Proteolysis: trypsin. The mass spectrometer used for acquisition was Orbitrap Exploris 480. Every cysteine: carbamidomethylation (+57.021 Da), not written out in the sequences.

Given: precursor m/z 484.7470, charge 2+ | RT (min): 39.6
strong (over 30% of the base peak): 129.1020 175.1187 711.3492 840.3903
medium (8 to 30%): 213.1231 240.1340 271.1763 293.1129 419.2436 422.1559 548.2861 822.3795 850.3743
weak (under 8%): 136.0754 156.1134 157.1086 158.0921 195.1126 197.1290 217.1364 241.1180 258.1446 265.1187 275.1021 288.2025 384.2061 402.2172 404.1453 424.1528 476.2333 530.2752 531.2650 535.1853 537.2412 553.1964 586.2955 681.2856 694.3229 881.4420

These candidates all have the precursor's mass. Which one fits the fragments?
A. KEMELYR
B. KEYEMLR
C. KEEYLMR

B, which is KEYEMLR. b and y ions with a match: 4 for A, 8 for B and 5 for C.

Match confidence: 99%
Peaks accounted for: imm Y at 136.0754, y1-H2O at 157.1086, y1-NH3 at 158.0921, y1 at 175.1187, b2-H2O at 240.1340, b2-NH3 at 241.1180, b2 at 258.1446, EY-CO internal at 265.1187, y2-NH3 at 271.1763, EY-H2O internal at 275.1021, y2 at 288.2025, EY internal at 293.1129, y3-NH3 at 402.2172, EYE-H2O internal at 404.1453, y3 at 419.2436, EYE internal at 422.1559, YEM internal at 424.1528, parent-NH3++ at 476.2333, y4-H2O at 530.2752, YEML internal at 537.2412, y4 at 548.2861, EYEM internal at 553.1964, b5 at 681.2856, y5-NH3 at 694.3229, y5 at 711.3492, y6-H2O at 822.3795, y6 at 840.3903